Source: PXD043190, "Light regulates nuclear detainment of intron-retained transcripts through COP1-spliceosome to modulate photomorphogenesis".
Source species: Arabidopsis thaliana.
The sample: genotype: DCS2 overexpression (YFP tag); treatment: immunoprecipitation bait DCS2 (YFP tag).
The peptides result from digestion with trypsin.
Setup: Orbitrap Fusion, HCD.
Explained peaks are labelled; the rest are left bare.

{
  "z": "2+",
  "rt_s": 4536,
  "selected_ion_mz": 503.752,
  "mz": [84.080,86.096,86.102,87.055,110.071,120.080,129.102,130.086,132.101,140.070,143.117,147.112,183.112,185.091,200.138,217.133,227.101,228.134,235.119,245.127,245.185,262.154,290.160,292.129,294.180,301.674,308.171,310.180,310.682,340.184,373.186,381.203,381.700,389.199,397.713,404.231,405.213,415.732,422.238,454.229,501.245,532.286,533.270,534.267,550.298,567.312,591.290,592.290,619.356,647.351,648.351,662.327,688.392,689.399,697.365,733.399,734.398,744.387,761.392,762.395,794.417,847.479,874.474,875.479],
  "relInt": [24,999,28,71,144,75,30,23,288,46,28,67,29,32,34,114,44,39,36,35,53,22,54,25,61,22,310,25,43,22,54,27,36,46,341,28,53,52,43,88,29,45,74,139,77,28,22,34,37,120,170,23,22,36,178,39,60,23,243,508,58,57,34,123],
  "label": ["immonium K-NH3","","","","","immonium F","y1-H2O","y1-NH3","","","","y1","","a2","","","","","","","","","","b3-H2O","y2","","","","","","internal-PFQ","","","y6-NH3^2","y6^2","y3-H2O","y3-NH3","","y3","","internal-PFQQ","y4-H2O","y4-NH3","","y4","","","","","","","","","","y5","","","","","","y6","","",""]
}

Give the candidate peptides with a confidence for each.
(-17.03)-QTPFQQFK
How sure: 99%
Other contenders: n/a

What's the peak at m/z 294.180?
Peak at m/z 294.180, assigned y2: the last 2 residues (FK), charge 1+.

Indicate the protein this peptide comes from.
Ubiquitin C-terminal hydrolase 12 (UBP12, Q9FPT1), residues 604 to 611 (other genes whose proteins hold it: 6).

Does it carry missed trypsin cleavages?
No missed cleavages.